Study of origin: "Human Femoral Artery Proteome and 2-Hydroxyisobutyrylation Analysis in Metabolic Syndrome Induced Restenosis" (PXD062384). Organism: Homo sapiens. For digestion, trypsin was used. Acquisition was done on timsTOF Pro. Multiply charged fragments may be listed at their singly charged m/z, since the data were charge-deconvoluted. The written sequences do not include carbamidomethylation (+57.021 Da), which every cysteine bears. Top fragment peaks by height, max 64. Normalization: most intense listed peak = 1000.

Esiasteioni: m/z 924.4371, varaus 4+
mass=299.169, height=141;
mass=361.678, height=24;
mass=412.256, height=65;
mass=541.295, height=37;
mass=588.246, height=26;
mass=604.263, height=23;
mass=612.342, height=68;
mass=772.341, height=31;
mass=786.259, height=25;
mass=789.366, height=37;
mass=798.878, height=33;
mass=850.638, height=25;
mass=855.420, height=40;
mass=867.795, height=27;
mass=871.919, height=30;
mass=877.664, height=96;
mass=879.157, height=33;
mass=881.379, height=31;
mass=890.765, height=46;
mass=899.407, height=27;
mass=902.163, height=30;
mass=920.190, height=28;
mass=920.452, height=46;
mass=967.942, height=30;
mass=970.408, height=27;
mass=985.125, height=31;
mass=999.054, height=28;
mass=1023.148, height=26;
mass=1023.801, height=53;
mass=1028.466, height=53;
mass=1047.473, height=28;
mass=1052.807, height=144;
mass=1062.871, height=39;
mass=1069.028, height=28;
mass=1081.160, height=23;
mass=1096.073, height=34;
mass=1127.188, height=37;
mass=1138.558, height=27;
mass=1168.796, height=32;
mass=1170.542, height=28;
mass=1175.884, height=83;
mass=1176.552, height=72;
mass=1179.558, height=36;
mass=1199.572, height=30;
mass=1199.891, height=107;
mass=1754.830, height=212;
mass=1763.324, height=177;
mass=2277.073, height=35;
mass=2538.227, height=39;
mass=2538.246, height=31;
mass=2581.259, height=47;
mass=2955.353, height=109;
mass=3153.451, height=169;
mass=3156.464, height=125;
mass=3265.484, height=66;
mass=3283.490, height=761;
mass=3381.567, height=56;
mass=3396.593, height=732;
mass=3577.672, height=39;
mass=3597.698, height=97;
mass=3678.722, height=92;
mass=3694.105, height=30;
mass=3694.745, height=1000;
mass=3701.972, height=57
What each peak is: nothing assigned
Candidate sequences: no reliable match
Neutral mass: 3693.719 Da